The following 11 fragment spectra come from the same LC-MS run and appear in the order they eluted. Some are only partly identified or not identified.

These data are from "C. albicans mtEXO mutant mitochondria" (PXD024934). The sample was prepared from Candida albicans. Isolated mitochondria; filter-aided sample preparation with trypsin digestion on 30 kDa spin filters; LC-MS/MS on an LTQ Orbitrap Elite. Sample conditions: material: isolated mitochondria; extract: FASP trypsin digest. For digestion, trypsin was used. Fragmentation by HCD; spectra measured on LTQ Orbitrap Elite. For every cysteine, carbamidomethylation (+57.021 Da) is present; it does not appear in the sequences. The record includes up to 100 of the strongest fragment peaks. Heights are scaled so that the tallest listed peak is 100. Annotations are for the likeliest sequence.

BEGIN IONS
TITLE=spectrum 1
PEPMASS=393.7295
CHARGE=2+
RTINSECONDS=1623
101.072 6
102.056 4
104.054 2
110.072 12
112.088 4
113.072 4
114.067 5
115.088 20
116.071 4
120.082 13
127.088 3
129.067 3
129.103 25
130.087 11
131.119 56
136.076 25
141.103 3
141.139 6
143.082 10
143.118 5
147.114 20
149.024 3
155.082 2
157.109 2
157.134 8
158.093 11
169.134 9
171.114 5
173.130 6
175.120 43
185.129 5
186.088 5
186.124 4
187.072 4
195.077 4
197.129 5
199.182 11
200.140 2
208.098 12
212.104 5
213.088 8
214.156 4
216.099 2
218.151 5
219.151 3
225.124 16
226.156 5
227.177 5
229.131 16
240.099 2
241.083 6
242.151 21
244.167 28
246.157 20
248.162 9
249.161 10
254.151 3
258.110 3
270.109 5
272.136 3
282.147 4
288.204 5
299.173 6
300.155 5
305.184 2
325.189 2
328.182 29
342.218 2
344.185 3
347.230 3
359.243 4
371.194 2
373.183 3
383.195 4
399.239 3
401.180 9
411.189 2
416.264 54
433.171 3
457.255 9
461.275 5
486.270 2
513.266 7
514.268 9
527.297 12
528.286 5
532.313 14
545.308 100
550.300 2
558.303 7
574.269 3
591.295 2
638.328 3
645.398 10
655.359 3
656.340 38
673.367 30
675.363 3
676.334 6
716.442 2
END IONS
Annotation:
- Imm-Q, 101.072
- Imm-E, 102.056
- Imm-R-NH3, 112.088
- int. GL-CO, 143.118
- y1-H2O, 157.109
- int. LA-CO, 157.134
- y1-NH3, 158.093
- int. GL, 171.114
- y1, 175.120
- int. LA, 185.129
- int. EG, 187.072
- a2, 214.156
- b2-NH3, 225.124
- y2-NH3, 229.131
- int. QE-H2O, 240.099
- b2, 242.151
- y2, 246.157
- int. QE, 258.110
- int. EGL-H2O, 282.147
- int. EGL, 300.155
- y6-H2O(2+), 328.182
- y3-NH3, 342.218
- y3, 359.243
- b3, 371.194
- y4-NH3, 399.239
- b4-NH3, 411.189
- y4, 416.264
- y5-H2O, 527.297
- y5, 545.308
- y6-H2O, 655.359
- y6-NH3, 656.340
- y6, 673.367
Top candidate: LQEGLAR
ID confidence: 98%
Alternative assignments: none
PTMs: none
Calculated monoisotopic mass: 785.4396 Da
Share of listed intensity explained: 48%
Cleavages seen: 6 of 6
Protein's organism: Candida albicans
Neutral mass: 785.444 Da

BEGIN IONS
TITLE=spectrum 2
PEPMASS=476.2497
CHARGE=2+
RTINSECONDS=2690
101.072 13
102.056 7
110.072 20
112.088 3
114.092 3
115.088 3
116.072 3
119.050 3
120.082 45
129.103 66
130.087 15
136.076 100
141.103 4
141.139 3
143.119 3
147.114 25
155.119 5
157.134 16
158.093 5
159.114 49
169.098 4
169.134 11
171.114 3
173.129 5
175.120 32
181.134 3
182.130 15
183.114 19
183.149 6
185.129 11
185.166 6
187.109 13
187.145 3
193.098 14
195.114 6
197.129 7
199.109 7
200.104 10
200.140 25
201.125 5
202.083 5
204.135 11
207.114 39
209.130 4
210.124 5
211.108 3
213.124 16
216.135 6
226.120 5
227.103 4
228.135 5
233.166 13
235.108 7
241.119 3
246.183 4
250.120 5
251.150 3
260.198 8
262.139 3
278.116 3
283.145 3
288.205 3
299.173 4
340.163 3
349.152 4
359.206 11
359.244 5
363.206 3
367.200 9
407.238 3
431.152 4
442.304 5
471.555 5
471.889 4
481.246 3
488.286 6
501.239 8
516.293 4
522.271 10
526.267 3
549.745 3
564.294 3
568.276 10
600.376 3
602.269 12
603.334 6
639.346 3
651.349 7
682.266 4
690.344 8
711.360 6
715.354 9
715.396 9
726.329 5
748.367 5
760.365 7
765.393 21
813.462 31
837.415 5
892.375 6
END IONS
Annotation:
- Imm-E, 102.056
- Imm-R-NH3, 112.088
- Imm-Y, 136.076
- y1-NH3, 158.093
- a2, 159.114
- b2-H2O, 169.098
- y1, 175.120
- b2, 187.109
- b3-H2O, 283.145
- y2, 288.205
- y3, 359.244
- y4, 488.286
- y5, 651.349
- y6-NH3, 748.367
- y6, 765.393
Top candidate: SVNYEALR
ID confidence: 90%
Alternative assignments: none
PTMs: none
Calculated monoisotopic mass: 950.4821 Da
Share of listed intensity explained: 26%
Cleavages seen: 6 of 7
Protein's organism: Candida albicans
Neutral mass: 950.485 Da

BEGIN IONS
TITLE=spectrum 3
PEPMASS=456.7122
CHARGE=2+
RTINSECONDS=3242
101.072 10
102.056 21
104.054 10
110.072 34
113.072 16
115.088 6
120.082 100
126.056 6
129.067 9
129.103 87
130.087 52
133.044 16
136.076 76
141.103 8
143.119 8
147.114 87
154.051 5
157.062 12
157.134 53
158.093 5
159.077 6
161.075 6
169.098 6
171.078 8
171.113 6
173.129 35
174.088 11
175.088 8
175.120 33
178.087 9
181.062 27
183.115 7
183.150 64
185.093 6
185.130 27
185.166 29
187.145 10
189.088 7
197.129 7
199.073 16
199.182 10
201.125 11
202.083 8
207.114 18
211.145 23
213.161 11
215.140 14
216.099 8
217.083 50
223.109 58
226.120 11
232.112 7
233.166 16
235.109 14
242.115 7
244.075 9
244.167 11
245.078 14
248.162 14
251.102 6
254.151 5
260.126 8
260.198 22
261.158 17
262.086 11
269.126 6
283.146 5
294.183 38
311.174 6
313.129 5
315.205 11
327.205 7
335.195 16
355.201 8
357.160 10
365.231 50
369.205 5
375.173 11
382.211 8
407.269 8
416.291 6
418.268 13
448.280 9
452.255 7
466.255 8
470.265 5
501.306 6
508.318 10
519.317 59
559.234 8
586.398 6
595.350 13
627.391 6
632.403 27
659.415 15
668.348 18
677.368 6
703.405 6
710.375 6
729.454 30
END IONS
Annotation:
- Imm-E, 102.056
- Imm-F, 120.082
- y1-H2O, 129.103
- y1-NH3, 130.087
- Imm-C(cam), 133.044
- y1, 147.114
- a2, 217.083
- b2, 245.078
- y2, 294.183
- int. CTL-H2O, 357.160
- int. CTL, 375.173
- y3, 407.269
- y4, 508.318
- y5, 668.348
Top candidate: DECTLFK
ID confidence: 85%
Alternative assignments: none
PTMs: only the fixed ones
Calculated monoisotopic mass: 911.4059 Da
Share of listed intensity explained: 29%
Cleavages seen: 5 of 6
Protein's organism: Candida albicans
Neutral mass: 911.410 Da

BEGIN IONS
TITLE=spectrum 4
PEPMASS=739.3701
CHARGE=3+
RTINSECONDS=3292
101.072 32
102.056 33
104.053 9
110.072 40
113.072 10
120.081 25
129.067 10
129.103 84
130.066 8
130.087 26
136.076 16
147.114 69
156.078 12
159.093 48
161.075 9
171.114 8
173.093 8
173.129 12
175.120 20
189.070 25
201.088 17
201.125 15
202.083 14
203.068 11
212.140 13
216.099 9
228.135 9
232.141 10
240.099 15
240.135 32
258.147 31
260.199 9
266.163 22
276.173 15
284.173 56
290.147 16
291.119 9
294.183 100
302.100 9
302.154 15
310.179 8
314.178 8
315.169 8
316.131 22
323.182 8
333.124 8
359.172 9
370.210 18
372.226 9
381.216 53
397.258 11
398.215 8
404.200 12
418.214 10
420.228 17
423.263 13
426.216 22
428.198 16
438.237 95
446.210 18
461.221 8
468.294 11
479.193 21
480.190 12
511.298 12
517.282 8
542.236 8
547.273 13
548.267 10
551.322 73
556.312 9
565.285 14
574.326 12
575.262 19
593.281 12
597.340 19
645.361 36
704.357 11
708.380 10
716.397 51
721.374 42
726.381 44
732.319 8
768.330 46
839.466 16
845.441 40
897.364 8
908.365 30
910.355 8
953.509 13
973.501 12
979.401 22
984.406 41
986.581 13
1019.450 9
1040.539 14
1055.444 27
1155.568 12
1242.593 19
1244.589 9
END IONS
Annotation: nothing assigned
Top candidate: unknown
Neutral mass: 2215.088 Da

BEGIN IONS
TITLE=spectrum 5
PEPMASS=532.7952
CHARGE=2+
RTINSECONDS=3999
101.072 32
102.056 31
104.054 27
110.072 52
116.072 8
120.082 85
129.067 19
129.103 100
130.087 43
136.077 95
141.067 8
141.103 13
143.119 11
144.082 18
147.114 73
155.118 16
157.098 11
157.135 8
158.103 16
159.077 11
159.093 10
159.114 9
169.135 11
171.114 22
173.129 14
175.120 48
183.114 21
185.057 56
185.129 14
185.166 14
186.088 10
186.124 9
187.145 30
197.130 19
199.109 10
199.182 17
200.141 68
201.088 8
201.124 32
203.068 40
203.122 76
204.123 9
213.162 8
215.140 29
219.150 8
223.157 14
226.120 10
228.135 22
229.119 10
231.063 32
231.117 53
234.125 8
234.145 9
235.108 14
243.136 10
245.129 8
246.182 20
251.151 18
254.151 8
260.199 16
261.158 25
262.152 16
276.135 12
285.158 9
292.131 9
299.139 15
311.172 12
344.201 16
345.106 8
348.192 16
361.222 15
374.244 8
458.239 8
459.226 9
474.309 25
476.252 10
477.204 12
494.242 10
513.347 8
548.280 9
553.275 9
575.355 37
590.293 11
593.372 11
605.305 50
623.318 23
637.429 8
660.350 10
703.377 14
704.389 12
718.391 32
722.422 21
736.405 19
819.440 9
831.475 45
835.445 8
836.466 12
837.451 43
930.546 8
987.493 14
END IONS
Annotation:
- Imm-Q, 101.072
- Imm-F, 120.082
- y1-H2O, 129.103
- y1-NH3, 130.087
- y1, 147.114
- a2, 200.141
- b2, 228.135
- y2, 234.145
- b3-H2O, 311.172
- y3, 348.192
- y4-H2O, 458.239
- y4-NH3, 459.226
- y4, 476.252
- y5-H2O, 605.305
- y5, 623.318
- y6-H2O, 718.391
- y6, 736.405
- y7-H2O, 819.440
- y7, 837.451
Top candidate: NLTLFQNSK
ID confidence: 99%
Alternative assignments: none
PTMs: none
Calculated monoisotopic mass: 1063.5662 Da
Share of listed intensity explained: 31%
Cleavages seen: 7 of 8
Protein's organism: Candida albicans
Neutral mass: 1063.576 Da
Looks chimeric with: DDNFTLVSR (2+, m/z 533.77): y1 175.120, b2 231.063, y2 262.152, b3 345.106, y3 361.222, y4 474.309, y5 575.355, y6 722.422, y7 836.466

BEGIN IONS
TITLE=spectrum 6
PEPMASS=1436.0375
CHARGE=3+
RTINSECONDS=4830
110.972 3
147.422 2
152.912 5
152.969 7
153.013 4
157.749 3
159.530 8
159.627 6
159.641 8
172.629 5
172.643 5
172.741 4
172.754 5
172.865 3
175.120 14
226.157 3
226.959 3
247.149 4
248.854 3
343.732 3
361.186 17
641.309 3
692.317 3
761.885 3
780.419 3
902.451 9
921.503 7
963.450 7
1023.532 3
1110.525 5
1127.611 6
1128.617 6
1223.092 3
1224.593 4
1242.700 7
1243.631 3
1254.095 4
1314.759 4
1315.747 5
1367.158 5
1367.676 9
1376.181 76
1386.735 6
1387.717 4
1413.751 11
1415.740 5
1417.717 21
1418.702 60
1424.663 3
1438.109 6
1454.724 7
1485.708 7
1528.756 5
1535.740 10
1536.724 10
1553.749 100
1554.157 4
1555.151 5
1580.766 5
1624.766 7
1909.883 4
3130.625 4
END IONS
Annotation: nothing assigned
Top candidate: unknown
Neutral mass: 4305.091 Da

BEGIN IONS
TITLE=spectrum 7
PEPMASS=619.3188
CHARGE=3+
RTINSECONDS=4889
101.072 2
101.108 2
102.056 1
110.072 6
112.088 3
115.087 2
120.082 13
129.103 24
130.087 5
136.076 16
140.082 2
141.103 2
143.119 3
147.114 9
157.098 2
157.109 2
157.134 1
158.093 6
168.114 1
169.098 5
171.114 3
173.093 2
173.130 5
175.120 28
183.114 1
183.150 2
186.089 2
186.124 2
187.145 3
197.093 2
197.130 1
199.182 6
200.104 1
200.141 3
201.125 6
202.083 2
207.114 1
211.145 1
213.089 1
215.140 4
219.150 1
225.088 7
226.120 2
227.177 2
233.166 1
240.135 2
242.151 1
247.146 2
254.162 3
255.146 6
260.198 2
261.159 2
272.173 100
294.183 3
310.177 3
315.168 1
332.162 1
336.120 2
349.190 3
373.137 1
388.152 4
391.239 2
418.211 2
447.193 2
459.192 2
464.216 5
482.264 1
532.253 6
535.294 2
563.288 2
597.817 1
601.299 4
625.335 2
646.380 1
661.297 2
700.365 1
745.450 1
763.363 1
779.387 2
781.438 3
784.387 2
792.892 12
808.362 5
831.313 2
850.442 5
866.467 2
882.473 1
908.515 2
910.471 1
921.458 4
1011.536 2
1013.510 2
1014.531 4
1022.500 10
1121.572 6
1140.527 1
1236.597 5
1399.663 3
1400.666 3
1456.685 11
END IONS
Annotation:
- a1, 101.108
- Imm-E, 102.056
- Imm-R-NH3, 112.088
- Imm-F, 120.082
- Imm-Y, 136.076
- y1-H2O, 157.109
- y1-NH3, 158.093
- b2-H2O, 168.114
- b2-NH3, 169.098
- int. VT-CO, 173.130
- y1, 175.120
- int. VT-H2O, 183.114
- b2, 186.124
- int. TL-CO, 187.145
- int. TL-H2O, 197.130
- int. VT, 201.125
- int. PD, 213.089
- int. TL, 215.140
- int. LF-CO, 233.166
- y2-H2O, 254.162
- y2-NH3, 255.146
- int. LF, 261.159
- y2, 272.173
- b3-NH3, 332.162
- int. GYD, 336.120
- b3, 349.190
- b4-NH3, 447.193
- b4, 464.216
- int. YRPD, 532.253
- a5, 535.294
- b5, 563.288
- b13(2+), 792.892
Top candidate: KGYDVTLFEYRPDPR
ID confidence: 90%
Alternative assignments: none
PTMs: none
Calculated monoisotopic mass: 1854.9264 Da
Share of listed intensity explained: 54%
Cleavages seen: 6 of 14
Protein's organism: Candida albicans
Neutral mass: 1854.935 Da

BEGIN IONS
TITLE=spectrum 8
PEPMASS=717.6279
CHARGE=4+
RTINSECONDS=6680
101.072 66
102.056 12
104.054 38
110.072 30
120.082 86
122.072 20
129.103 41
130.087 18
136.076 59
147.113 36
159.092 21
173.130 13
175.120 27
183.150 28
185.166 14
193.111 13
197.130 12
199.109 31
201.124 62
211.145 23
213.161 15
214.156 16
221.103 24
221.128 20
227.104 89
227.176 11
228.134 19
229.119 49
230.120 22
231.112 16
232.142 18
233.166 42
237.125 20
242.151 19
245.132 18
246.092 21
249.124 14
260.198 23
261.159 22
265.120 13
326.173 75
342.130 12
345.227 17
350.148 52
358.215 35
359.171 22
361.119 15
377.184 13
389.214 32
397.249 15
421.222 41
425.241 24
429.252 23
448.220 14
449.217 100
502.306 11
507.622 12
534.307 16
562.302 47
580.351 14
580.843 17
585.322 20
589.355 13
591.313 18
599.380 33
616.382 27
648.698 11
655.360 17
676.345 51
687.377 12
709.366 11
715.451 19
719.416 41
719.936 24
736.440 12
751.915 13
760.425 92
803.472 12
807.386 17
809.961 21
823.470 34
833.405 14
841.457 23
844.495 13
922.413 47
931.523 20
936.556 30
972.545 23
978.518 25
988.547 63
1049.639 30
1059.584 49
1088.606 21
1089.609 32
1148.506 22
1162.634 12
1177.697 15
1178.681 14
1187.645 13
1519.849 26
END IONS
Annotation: nothing assigned
Top candidate: no reliable match
Neutral mass: 2866.482 Da

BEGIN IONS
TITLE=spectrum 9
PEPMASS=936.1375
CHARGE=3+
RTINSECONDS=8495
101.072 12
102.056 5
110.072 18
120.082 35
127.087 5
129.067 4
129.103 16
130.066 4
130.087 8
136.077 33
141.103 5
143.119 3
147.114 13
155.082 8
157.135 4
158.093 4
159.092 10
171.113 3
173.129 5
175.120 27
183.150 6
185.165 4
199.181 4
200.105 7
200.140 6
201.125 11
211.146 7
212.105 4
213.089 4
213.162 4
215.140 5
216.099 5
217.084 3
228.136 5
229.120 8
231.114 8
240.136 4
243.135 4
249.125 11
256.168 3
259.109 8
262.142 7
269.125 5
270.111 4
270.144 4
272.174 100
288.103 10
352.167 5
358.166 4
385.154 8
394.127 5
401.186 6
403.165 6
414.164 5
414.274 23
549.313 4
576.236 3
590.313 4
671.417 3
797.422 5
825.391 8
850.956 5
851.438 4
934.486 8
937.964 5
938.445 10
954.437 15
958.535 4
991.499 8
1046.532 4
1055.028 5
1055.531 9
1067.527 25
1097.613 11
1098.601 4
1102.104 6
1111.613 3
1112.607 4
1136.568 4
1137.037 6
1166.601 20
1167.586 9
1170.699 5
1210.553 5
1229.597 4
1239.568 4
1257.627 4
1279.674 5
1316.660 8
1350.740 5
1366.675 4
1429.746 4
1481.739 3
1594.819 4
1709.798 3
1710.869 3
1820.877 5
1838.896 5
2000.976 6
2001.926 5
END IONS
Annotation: nothing assigned
Top candidate: unassigned
Neutral mass: 2805.391 Da

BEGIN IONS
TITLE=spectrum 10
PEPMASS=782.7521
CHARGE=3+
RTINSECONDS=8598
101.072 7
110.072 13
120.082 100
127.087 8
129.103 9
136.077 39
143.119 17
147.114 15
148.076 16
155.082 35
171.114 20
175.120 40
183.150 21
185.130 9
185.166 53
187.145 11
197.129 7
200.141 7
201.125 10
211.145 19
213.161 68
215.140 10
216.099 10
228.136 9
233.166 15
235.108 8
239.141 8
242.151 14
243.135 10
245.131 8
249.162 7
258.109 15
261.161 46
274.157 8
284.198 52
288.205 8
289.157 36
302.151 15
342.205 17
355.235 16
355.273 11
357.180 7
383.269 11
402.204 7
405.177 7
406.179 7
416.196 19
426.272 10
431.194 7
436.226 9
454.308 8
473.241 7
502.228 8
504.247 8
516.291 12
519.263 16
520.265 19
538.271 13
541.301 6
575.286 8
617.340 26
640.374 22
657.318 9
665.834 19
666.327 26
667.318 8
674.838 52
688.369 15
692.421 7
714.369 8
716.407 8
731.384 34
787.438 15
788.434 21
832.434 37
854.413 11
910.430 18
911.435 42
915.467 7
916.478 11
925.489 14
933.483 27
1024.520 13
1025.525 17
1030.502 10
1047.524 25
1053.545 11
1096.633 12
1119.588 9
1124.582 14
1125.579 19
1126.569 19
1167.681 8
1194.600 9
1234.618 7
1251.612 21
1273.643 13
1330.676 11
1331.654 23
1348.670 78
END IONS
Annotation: nothing assigned
Top candidate: unassigned
Neutral mass: 2345.234 Da
A peptide near this m/z would explain some peaks: VLAVAADFPIPGFNTTNTNNLR (3+, m/z 782.42): y1 175.120, b2 213.161, b3 284.198, y2 288.205, y4 516.291, y5 617.340, y6 731.384, b8 787.438, y9 1047.524, y11 1251.612

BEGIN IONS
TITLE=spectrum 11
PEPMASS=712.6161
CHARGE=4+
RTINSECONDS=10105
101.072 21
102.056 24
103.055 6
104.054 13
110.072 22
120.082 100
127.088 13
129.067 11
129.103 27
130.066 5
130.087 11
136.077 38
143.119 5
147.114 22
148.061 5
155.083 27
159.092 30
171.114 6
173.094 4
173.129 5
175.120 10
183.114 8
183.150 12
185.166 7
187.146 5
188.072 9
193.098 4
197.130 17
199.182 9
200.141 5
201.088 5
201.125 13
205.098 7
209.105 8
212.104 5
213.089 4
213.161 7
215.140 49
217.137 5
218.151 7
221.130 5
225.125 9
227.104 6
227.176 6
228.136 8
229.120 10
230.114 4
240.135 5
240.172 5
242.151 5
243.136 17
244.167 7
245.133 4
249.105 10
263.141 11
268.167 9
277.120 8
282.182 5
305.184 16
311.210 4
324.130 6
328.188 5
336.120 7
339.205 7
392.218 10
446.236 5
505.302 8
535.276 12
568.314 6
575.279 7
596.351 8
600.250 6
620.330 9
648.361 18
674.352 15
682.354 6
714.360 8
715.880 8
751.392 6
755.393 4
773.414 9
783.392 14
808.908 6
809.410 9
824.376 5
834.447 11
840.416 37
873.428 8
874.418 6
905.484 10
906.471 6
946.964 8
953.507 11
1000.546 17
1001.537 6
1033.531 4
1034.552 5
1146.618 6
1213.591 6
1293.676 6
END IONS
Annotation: nothing assigned
Top candidate: unknown
Neutral mass: 2846.435 Da